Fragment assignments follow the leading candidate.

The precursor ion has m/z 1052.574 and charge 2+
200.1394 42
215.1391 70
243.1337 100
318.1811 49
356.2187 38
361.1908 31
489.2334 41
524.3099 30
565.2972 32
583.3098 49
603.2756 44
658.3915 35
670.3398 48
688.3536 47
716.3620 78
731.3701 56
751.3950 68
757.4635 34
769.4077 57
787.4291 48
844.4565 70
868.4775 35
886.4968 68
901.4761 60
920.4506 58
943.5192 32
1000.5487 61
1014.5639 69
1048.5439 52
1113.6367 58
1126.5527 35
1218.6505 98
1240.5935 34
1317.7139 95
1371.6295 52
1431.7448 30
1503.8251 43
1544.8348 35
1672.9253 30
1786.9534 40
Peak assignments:
a(2) 215.1391
b(2) 243.1337
y(2) 318.1811
b(3) 356.2187
int(PYVE) 489.2334
b(6)-H2O 583.3098
int(PYVEN) 603.2756
b(7)-H2O 670.3398
b(7) 688.3536
int(PYVENI) 716.3620
b(8)-H2O 769.4077
b(8) 787.4291
b(9)-H2O 868.4775
b(9) 886.4968
y(7) 920.4506
b(10) 943.5192
y(8) 1048.5439
y(10) 1218.6505
y(11) 1317.7139
y(13) 1503.8251
b(16) 1672.9253
b(17) 1786.9534
Candidates:
  EIISSASVVGLKPYVENIW (high, 99%)
Molecular formula: C98H154N22O29
Calculated monoisotopic mass: 2103.1252 Da
Bonds covered: 11 of 18
Observed mass: 2103.133 Da
Residues whose order the peaks leave open: E1-I2, S4-A6, P13-E16, I18-W19

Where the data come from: Sample source (organism): Homo sapiens. Recorded for this sample: run type: fraction series; material: cell lysate tryptic digest; method: 2D SCX-RP UHPLC-MS/MS, long gradients; fraction: SCX 20 mM salt step. Tandem mass spectra were obtained by HCD.